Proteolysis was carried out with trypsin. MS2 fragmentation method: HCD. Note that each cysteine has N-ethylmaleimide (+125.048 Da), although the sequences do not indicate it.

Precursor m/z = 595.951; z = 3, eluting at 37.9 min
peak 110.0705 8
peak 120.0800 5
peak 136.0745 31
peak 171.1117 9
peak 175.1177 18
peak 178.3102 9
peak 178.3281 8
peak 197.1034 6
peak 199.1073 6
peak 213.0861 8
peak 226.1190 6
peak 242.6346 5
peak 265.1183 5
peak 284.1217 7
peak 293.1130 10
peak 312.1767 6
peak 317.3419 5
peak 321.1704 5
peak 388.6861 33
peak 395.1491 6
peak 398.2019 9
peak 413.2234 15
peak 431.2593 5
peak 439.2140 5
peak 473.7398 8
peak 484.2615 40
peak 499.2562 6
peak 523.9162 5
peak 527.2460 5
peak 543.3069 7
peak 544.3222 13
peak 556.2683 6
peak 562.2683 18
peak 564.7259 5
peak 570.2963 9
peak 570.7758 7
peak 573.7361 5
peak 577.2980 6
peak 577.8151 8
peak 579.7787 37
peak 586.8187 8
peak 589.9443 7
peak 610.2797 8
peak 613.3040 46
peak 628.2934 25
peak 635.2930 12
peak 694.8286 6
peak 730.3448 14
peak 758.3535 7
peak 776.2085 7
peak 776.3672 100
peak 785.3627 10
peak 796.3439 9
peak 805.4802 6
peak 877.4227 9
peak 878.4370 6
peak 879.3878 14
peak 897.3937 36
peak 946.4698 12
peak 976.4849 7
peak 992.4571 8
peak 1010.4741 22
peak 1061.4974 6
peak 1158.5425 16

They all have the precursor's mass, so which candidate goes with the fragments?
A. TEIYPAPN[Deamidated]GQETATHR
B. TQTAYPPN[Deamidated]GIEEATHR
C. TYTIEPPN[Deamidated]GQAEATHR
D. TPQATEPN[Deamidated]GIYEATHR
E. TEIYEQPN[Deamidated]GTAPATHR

D, peptide TPQATEPN[Deamidated]GIYEATHR. Compare the matched b and y ions: 6 for A, 6 for B, 7 for C, 20 for D and 5 for E.

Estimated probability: 99%
Identified fragments:
175.1177 → y1+
312.1767 → y2+
413.2234 → y3+
484.2615 → y4+
242.6346 → y4++
613.3040 → y5+
776.3672 → y6+
388.6861 → y6++
946.4698 → y8+
473.7398 → y8++
1061.4974 → y9+
1158.5425 → y10+
579.7787 → y10++
694.8286 → y12++
730.3448 → y13++
562.2683 → y15+++
199.1073 → b2+
398.2019 → b4+
628.2934 → b6+
897.3937 → b9+
1010.4741 → b10+
758.3535 → y6-H2O+
570.7758 → y10-H2O++
635.2930 → y11-H2O++
785.3627 → y14-H2O++
610.2797 → b6-H2O+
879.3878 → b9-H2O+
992.4571 → b10-H2O+
171.1117 → a2+
589.9443 → precursor-H2O+++
213.0861 → int PN[Deamidated]
226.1190 → int PQ
265.1183 → int YE-CO
293.1130 → int YE
527.2460 → int PQATE
110.0705 → H immonium
136.0745 → Y immonium